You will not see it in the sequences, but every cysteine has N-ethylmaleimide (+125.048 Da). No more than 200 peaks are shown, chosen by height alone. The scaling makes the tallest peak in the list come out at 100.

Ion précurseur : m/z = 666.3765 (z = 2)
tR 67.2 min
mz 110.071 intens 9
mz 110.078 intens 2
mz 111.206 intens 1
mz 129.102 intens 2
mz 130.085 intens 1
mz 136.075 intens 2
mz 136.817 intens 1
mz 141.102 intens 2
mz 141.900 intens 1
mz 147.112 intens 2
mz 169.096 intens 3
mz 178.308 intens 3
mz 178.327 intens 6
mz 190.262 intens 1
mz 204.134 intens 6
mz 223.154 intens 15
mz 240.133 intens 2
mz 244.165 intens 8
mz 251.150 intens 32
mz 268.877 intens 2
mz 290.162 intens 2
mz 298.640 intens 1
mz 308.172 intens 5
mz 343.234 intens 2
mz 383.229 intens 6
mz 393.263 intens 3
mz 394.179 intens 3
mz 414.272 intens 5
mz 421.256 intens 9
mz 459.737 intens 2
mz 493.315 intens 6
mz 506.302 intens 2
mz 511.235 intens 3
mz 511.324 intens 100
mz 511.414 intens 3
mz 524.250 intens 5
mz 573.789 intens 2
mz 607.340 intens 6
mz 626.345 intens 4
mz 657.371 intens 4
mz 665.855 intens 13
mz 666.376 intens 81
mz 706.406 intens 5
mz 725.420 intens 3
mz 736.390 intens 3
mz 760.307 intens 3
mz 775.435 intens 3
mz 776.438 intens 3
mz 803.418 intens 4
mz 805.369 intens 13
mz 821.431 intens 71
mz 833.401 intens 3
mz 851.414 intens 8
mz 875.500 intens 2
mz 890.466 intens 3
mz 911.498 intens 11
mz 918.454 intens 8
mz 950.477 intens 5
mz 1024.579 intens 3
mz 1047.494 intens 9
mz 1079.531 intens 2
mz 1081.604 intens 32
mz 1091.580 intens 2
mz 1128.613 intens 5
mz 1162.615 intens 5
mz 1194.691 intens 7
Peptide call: HLGIWVDPPLGK
Confidence: 99%
PTMs: none | Calculated monoisotopic mass: 1330.7398 Da | Intensity explained: 74% | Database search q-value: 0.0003 | Residues whose order the peaks leave open: P9-L10
Fragment ions:
110.071: imm H
129.102: y1-18
130.085: y1-17
147.112: y1
204.134: y2
223.154: a2
251.150: b2
290.162: b3-18
308.172: b3
393.263: a4
414.272: y4
421.256: b4
511.324: y5
607.340: b5
626.345: y6
657.371: prec-18^2
666.376: prec^2
706.406: b6
725.420: y7
803.418: b7-18
821.431: b7
911.498: y8
1024.579: y9
1081.604: y10
1128.613: b10
1194.691: y11

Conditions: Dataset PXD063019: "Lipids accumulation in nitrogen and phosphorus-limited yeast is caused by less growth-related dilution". Species listed for the study: Yarrowia lipolytica and Rhodotorula toruloides. The sample: strain: IFO0880; material: cells; method: label-free data-dependent acquisition, Orbitrap Fusion Lumos. Protein digestion was performed with trypsin. Fragmentation = HCD.